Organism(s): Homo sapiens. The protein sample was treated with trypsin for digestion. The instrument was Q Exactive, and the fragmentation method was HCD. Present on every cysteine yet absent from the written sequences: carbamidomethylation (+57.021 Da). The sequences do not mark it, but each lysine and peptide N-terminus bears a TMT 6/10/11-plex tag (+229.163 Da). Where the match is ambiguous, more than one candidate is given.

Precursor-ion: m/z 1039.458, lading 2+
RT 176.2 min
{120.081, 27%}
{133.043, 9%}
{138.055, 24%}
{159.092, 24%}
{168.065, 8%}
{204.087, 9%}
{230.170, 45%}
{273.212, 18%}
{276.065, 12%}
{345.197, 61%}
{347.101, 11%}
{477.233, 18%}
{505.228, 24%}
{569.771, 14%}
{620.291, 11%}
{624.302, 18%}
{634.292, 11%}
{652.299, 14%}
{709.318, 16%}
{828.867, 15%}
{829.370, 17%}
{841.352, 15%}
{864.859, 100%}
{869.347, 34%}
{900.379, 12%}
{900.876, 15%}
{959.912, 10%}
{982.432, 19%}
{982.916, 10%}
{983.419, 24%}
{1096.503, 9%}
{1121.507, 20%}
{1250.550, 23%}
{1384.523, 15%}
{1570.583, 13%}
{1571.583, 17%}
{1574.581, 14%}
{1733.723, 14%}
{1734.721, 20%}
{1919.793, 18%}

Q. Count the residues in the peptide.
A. A total of 14 residues.

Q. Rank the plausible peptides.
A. {"DCFGCLREWCDAFL": "99%"}

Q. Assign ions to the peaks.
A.
m/z 120.081: imm(F)
m/z 133.043: imm(C(cam))
m/z 159.092: imm(W)
m/z 230.170: intact tag
m/z 276.065: int(CD)
m/z 345.197: b1
m/z 347.101: int(CDA)
m/z 477.233: a2
m/z 505.228: b2
m/z 569.771: b7++
m/z 624.302: a3
m/z 634.292: b8++
m/z 652.299: b3
m/z 709.318: b4
m/z 841.352: a5
m/z 864.859: b11++
m/z 869.347: b5
m/z 900.379: b12++
m/z 900.876: b12++ isotope
m/z 982.432: b6
m/z 1121.507: b7-NH3
m/z 1250.550: b8-NH3
m/z 1733.723: y13
m/z 1734.721: y13 isotope

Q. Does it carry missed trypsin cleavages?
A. The missed-cleavage count is 1, with no cut after R7.

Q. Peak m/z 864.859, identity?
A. That peak, m/z 864.859, is b11++: the first 11 residues (DCFGCLREWCD), charge 2+.